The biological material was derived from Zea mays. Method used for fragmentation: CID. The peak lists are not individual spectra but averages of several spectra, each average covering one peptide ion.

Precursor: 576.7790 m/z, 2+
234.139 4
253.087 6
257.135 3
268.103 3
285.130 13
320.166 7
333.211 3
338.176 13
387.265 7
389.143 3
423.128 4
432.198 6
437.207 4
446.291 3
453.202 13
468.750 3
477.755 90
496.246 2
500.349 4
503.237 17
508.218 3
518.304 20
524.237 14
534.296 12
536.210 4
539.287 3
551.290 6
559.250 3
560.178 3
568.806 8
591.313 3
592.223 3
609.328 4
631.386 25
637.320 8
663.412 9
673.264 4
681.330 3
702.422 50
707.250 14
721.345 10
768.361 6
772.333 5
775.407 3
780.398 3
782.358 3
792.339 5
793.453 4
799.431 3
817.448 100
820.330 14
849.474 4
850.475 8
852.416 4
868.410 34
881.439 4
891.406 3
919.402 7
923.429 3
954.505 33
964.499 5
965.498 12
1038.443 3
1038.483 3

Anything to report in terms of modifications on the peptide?
Yes, the peptide carries carbamidomethylation on C4.

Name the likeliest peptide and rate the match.
FHFC(+57.02)DIVSK
Assignment confidence: 99%

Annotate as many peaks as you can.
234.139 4 y2
253.087 6 ?
257.135 3 a2
268.103 3 ?
285.130 13 b2
320.166 7 ?
333.211 3 y3
338.176 13 ?
387.265 7 ?
389.143 3 ?
423.128 4 ?
432.198 6 b3
437.207 4 ?
446.291 3 y4
453.202 13 ?
468.750 3 ?
477.755 90 ?
496.246 2 ?
500.349 4 ?
503.237 17 y8++
508.218 3 ?
518.304 20 ?
524.237 14 ?
534.296 12 ?
536.210 4 ?
539.287 3 ?
551.290 6 ?
559.250 3 ?
560.178 3 ?
568.806 8 ?
591.313 3 ?
592.223 3 b4
609.328 4 ?
631.386 25 ?
637.320 8 ?
663.412 9 ?
673.264 4 ?
681.330 3 ?
702.422 50 ?
707.250 14 b5
721.345 10 y6
768.361 6 ?
772.333 5 ?
775.407 3 ?
780.398 3 ?
782.358 3 ?
792.339 5 a6
793.453 4 ?
799.431 3 ?
817.448 100 ?
820.330 14 b6
849.474 4 ?
850.475 8 ?
852.416 4 ?
868.410 34 y7
881.439 4 ?
891.406 3 a7
919.402 7 b7
923.429 3 ?
954.505 33 ?
964.499 5 ?
965.498 12 ?
1038.443 3 ?
1038.483 3 ?